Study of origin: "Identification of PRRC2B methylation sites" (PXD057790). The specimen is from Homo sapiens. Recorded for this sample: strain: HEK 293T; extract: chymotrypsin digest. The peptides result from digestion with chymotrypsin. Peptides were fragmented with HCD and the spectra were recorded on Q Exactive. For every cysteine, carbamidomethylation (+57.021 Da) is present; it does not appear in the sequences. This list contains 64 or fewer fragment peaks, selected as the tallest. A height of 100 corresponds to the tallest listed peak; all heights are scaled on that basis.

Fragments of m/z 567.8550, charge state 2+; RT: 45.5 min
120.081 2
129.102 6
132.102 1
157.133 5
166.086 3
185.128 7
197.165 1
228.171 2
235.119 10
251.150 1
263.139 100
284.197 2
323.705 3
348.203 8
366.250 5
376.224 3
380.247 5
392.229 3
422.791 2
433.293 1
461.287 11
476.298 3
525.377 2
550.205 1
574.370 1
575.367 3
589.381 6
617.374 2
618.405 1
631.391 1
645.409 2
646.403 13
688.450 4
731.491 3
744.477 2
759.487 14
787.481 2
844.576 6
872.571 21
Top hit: LAVKPHIIPF
Estimated probability: 99%
Alternative assignments: -
Modifications: none
Formula: C57H91N13O11
Bond coverage: 6 of 9
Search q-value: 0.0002
Measured neutral mass: 1133.695 Da
What each peak is: y2+ 263.139, b8+ 872.571, b7+ 759.487, b6+ 646.403, internal-PHII 461.287, internal-PH 235.119, internal-PHI 348.203, b2+ 185.128, a8+ 844.576, a2+ 157.133, b7++ 380.247, a7+ 731.491, b6++ 323.705, internal-KPHI 476.298, y3+ 376.224, y1+ 166.086, F immonium 120.081, internal-VK 228.171, b3+ 284.197, a6+ 618.405, internal-HI 251.150